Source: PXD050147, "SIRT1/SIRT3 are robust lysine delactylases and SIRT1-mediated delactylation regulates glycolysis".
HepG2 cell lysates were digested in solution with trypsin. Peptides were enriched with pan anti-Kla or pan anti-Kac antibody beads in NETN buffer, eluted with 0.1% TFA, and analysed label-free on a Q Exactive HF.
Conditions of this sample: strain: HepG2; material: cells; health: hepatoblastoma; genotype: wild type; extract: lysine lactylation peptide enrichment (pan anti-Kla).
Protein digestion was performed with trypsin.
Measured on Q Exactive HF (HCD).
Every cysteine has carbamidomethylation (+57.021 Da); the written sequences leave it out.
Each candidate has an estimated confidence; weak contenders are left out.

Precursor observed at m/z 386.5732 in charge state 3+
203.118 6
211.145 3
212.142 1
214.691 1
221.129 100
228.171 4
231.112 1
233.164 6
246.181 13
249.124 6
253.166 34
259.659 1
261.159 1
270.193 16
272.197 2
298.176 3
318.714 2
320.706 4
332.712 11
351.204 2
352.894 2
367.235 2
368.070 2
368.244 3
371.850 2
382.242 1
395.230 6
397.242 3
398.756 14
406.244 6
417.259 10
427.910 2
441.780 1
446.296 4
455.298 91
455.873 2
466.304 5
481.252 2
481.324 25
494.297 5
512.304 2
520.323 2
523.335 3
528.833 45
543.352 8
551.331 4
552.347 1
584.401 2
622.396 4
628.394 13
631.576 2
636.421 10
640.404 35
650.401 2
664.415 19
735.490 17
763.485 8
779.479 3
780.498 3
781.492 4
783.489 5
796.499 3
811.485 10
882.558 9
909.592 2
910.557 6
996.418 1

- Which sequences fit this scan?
  - TFLRPPK[+72.0211]VK (good, 90%)

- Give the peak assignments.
  221.13 = a2, 228.17 = y2-H2O, 231.11 = b2-H2O, 233.16 = internal FL-CO, 246.18 = y2, 249.12 = b2, 259.66 = b4(2+), 261.16 = internal FL, 270.19 = internal LR, 298.18 = internal PK[+72.0211], 320.71 = y5(2+), 352.89 = y8(3+), 395.23 = internal PPK[+72.0211], 397.24 = internal PK[+72.0211]V, 398.76 = y6(2+), 417.26 = internal FLR, 446.30 = y3, 455.30 = y7(2+), 494.30 = internal PPK[+72.0211]V, 520.32 = y8-NH3(2+), 528.83 = y8(2+), 543.35 = y4, 551.33 = internal RPPK[+72.0211], 640.40 = y5, 779.48 = y6-NH3, 796.50 = y6, 909.59 = y7